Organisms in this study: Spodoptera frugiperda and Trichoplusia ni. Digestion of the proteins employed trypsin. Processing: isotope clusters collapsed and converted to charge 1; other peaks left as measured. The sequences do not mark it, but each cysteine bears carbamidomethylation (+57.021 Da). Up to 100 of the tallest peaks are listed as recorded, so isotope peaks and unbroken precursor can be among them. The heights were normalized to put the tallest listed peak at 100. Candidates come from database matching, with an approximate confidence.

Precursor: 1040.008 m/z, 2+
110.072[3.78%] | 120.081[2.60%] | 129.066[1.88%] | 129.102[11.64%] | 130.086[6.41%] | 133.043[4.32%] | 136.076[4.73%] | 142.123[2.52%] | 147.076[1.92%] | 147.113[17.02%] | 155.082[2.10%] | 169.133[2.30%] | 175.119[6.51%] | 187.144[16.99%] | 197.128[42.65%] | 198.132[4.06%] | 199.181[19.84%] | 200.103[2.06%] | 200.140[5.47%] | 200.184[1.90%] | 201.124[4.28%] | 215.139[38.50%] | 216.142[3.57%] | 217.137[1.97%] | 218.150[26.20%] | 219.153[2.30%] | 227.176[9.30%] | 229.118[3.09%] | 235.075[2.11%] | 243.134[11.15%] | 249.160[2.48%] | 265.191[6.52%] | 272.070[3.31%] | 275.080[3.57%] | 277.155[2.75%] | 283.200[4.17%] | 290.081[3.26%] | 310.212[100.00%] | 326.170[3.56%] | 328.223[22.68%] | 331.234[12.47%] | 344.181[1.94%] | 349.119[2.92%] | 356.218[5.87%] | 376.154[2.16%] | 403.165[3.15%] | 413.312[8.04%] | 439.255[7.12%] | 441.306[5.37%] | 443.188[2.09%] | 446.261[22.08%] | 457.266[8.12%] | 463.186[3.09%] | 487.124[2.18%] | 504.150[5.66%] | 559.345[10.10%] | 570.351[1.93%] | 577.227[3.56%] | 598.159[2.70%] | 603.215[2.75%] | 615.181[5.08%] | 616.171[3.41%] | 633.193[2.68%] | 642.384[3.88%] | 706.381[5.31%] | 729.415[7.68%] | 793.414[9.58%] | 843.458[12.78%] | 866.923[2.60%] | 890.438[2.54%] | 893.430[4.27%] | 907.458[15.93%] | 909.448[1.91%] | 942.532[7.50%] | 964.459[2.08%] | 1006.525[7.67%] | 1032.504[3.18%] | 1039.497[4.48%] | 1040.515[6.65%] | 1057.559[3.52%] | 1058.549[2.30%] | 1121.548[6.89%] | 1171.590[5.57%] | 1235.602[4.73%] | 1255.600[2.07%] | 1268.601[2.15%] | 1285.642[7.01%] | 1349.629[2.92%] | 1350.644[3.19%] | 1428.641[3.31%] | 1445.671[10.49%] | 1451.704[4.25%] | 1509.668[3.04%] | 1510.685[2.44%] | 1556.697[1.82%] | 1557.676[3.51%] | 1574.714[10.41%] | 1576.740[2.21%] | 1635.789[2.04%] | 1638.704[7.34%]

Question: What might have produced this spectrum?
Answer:
1. ITLIECNNDVNSM(ox)IDIAK (0.99)

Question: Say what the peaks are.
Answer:
310.212,b3-H2O+
197.128,b2-H2O+
215.139,b2+
218.150,y2+
328.223,b3+
446.261,y4+
199.181,internal-LI-CO
147.113,y1+
187.144,a2+
907.458,y8+
843.458,y8-CH4SO+
331.234,y3+
129.102,y1-H2O+
243.134,internal-IE
1445.671,y13-CH4SO+
1574.714,y14-CH4SO+
559.345,y5+
793.414,y7+
227.176,internal-LI
457.266,internal-TLIE
413.312,a4+
729.415,y7-CH4SO+
1006.525,y9+
942.532,y9-CH4SO+
1638.704,y14+
1285.642,y12-CH4SO+
1121.548,y10+
130.086,y1-NH3+
356.218,internal-LIE
504.150,internal-CNND
1171.590,y11-CH4SO+
200.140,y2-H2O+
441.306,b4+
706.381,y6+
1235.602,y11+
133.043,imm(C(cam))
201.124,y2-NH3+
198.132,b2-H2O+ isotope
642.384,y6-CH4SO+
216.142,b2+ isotope
275.080,internal-CN
1057.559,y10-CH4SO+
272.070,internal-EC-H2O
290.081,internal-EC
1350.644,y12+ isotope
403.165,internal-IEC
229.118,internal-ID
463.186,internal-SM(ox)ID
1509.668,y13+
349.119,internal-NSM(ox)
1349.629,y12+
890.438,y8-NH3+
219.153,y2+ isotope
376.154,internal-M(ox)ID
1268.601,b11-H2O+
235.075,internal-SM(ox)
443.188,internal-NNDV
570.351,b5+
200.184,internal-LI-CO isotope

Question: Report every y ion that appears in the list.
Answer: y1, y2, y3, y4, y5, y6, y7, y8, y9, y10, y11, y12, y13 and y14.

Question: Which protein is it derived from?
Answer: SFRICE_007953 (SFRICE_007953, A0A2H1VS36, Spodoptera frugiperda), residues 129 to 146 (other genes whose proteins hold it: 2).

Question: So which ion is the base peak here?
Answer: It is b3-H2O+ at m/z 310.212: the first 3 residues (ITL), charge 1+ after loss of water.

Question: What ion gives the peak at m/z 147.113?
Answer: Assignment for m/z 147.113: y1+, i.e. the last residue (K), charge 1+.